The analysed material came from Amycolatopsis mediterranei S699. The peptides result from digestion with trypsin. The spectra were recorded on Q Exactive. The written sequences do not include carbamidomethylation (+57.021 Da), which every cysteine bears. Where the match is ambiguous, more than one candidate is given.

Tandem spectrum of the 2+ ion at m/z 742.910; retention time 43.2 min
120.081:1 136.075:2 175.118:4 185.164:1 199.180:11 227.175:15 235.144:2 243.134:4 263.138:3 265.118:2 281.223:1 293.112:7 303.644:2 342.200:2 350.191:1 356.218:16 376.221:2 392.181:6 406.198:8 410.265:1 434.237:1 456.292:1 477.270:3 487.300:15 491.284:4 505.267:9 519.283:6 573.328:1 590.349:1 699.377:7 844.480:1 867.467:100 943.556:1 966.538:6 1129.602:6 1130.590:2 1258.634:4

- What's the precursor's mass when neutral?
  That works out to 1483.805 Da: (m/z − 1.00728) × 2.

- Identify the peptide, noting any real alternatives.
  ILEYVPAPDGGVVR - 0.99

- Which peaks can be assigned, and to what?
  136.08	Y immonium
175.12	y1
199.18	a2
227.18	b2
235.14	int(YV-CO)
243.13	int(LE)
263.14	int(YV)
265.12	int(EY-CO)
293.11	int(EY)
350.19	y7 2+
356.22	b3
392.18	int(EYV)
406.20	int(LEY)
434.24	y9 2+
487.30	y5
491.28	a4
505.27	int(LEYV)
519.28	b4
699.38	y7
867.47	y9
966.54	y10
1129.60	y11
1258.63	y12

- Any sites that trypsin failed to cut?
  Missed cleavages: none.